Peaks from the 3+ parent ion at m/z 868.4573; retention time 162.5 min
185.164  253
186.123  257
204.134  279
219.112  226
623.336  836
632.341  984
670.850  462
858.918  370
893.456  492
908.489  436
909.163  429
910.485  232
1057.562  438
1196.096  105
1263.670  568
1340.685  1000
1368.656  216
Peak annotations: 185.164 [a2+] | 186.123 [y2-H2O+] | 204.134 [y2+] | 623.336 [b11-H2O++] | 632.341 [b11++] | 670.850 [y11++] | 893.456 [b8+] | 910.485 [y8+] | 1057.562 [y9+] | 1196.096 [y20++] | 1263.670 [b11+] | 1340.685 [y11+]
Peptide candidates:
1. VIASNRHDIKEPWFTDTYLLGK	very likely, 90%
Bond coverage: 6 of 21
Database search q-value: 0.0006
Protein match: Multicopper oxidase (cumA, Q88P19)
Protein's organism: Pseudomonas putida
Measured neutral mass: 2602.350 Da

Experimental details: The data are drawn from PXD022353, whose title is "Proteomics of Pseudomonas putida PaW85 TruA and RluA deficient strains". Sample origin: Pseudomonas putida KT2440. The digest was prepared with trypsin. Source instrument: LTQ Orbitrap XL.